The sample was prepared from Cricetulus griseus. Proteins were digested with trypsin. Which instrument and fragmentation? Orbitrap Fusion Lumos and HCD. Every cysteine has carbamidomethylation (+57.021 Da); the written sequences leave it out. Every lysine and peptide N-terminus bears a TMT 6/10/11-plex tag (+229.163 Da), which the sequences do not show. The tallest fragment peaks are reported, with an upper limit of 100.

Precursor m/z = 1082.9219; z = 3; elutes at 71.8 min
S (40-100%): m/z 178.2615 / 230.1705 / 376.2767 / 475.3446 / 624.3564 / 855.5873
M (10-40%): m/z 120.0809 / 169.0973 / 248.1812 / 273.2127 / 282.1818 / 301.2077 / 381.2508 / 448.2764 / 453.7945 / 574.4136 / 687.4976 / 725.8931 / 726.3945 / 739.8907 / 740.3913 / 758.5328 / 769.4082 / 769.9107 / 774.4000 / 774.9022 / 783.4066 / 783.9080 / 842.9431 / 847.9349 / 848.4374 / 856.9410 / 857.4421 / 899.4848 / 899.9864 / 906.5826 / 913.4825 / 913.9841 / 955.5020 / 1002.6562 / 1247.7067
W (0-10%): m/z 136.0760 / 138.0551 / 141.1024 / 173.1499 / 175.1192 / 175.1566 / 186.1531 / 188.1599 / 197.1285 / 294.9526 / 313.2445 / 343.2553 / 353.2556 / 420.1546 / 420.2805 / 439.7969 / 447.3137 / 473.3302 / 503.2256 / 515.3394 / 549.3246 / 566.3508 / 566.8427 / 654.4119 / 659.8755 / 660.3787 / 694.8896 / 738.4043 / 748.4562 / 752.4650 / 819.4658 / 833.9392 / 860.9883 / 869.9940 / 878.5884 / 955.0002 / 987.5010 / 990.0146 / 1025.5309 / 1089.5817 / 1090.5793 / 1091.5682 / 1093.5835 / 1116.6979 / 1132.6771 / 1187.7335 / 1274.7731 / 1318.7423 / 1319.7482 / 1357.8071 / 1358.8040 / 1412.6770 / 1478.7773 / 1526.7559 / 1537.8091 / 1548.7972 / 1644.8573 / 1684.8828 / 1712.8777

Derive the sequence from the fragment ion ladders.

The precursor, m/z 1082.9219 with charge state 3+, has neutral mass 3245.744 Da.

y ladder, starting at 19.018 for water plus a proton, read from the C-terminus:
y1 376.2767: +357.2589 = K(+229.16)
y2 475.3446: +99.0679 = V
y3 574.4136: +99.0690 = V
y4 687.4976: +113.0840 = L/I
y5 758.5328: +71.0352 = A
y6 855.5873: +97.0545 = P
y7 1002.6562: +147.0689 = F
y8 1116.6979: +114.0417 = N
y9 1187.7335: +71.0356 = A
y10 1274.7731: +87.0396 = S
Gap from the last y ion to MH+: 1971.98 = an unassigned stretch

b ladder from the N-terminus, baseline proton = 1.007:
b1 301.2077: +300.2004 = A with the terminal +229.16
b2 448.2764: +147.0687 = F
b3 549.3246: +101.0482 = T
b4 906.5826: +357.2580 = K(+229.16)
b6 1132.6771: +226.0945 = tentatively E + P, order unknown
b7 1247.7067: +115.0296 = D
b8 1318.7423: +71.0356 = A
b9 1478.7773: +160.0350 = C(+57.02)
b11 1712.8777: +234.1004 = tentatively A + Y, or F + S, or H + P, order unknown

Between the cleavages of b 1712.8777 and y 1274.7731, by the precursor mass: 260.11 = tentatively L/I + M(+15.99), or P + Y, order unknown

These singly charged ions give only part of the sequence: AFTK[gap 226.0945]DAC[gap 234.1004][gap 260.11]SANFPALVVK. Leu and Ile weigh the same, so both are written L.

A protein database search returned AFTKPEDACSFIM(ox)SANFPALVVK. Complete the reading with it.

Gap 226.0945 -> PE (226.095)
Gap 234.1004 -> SF (234.100)
Gap 260.11 -> IM(ox) (260.119)
Total: 3245.744 Da calculated, 3245.744 Da from the precursor.

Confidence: 99%
Explained peaks: y1 376.2767 | y2 475.3446 | y3 574.4136 | y4 687.4976 | y5 758.5328 | y6 855.5873 | y7 1002.6562 | y8 1116.6979 | y9 1187.7335 | y10 1274.7731 | b1 301.2077 | b2 448.2764 | b3 549.3246 | b4 906.5826 | b4 2+ 453.7945 | b6 1132.6771 | b6 2+ 566.8427 | b7 1247.7067 | b7 2+ 624.3564 | b8 1318.7423 | b8 2+ 659.8755 | b9 1478.7773 | b9 2+ 739.8907 | b10 2+ 783.4066 | b11 1712.8777 | b11 2+ 856.9410 | b12 2+ 913.4825 | y11-CH4SO 1357.8071 | b10-H2O 2+ 774.4000 | b11-H2O 2+ 847.9349 | a1 273.2127 | a2 420.2805 | a4 878.5884 | a11 1684.8828 | PA-CO internal 141.1024 | PA internal 169.0973 | PAL internal 282.1818 | PALV internal 381.2508 | M(ox)SAN internal 420.1546 | imm(F) 120.0809 | intact tag 230.1705 | b9 2+ isotope 740.3913 | b10-H2O 2+ isotope 774.9022 | b10 2+ isotope 783.9080 | b11-H2O 2+ isotope 848.4374 | b11 2+ isotope 857.4421 | b12 2+ isotope 913.9841 | b8 isotope 1319.7482 | y11-CH4SO isotope 1358.8040